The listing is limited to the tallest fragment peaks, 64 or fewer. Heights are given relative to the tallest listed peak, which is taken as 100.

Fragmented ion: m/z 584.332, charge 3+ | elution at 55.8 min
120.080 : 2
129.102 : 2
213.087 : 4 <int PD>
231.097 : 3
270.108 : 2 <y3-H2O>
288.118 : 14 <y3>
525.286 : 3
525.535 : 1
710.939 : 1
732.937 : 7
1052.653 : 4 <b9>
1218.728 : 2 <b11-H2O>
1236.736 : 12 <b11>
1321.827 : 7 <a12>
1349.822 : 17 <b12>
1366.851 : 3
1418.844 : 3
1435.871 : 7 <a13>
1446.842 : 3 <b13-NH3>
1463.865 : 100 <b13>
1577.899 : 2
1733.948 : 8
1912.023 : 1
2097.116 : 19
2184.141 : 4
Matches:
* VDRTRIVIVPSLNPDG, fairly confident
Calculated monoisotopic mass: 1749.9737 Da | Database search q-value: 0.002 | Protein: Carboxypeptidase D (CPD, E1BLR9) | Protein positions: 1022-1037 | Species: Bos taurus

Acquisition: Origin (species): Bos taurus. Immunopeptidomics of Theileria parva-infected bovine lymphocyte cell lines with defined BoLA genotypes, to identify parasite peptides presented by BoLA-I and BoLA-DR as candidate T-cell antigens. These runs hold BoLA-DR (ILA-21) eluted peptides from individual cell lines, split into pooled odd and even HPLC fractions. Enzyme field: none; sample not digested.